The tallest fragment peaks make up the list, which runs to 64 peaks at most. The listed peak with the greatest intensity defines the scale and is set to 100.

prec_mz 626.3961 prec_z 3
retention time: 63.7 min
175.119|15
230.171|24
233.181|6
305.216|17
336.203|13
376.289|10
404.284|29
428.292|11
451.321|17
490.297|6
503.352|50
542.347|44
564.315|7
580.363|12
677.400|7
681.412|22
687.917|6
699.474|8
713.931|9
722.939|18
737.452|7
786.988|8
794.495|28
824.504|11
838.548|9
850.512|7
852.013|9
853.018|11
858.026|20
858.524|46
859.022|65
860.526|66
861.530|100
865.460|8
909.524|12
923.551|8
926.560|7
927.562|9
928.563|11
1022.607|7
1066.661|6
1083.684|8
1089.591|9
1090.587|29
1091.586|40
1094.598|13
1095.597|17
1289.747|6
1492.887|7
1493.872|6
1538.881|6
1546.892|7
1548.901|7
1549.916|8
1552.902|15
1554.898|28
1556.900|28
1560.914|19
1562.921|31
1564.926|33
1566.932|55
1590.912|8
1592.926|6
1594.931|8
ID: (tmtpro)-VVPVRLDLTEK(tmtpro)
Certainty: 0.99
Modified residues: a TMTpro tag on the N-terminus and a TMTpro tag on K11; Chemical formula: C73[13C]14H151N17[15N]4O23; Calculated monoisotopic mass: 1876.1643 Da; Mass error: +1.2 ppm; Cleavages seen: 9 of 10; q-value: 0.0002; Precursor neutral mass: 1876.166 Da; Order not shown by the fragments: P3-V4
Annotation: 503.352 (b2), 542.347 (b7++), 404.284 (b1), 794.495 (y4), 681.412 (y3), 451.321 (y1), 305.216 (cleaved tag), 580.363 (y2), 909.524 (y5), 428.292 (b5++), 376.289 (a1), 838.548 (b5-NH3), 713.931 (b10++), 699.474 (b4), 1083.684 (b7), 1022.607 (y6), 737.452 (y10++), 1066.661 (b7-NH3), 687.917 (y9++)

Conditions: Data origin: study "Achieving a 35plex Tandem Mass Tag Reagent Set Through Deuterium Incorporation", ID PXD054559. Taxonomy: Homo sapiens. Conditions of this sample: material: cells. enzyme=trypsin. Fragmented by HCD.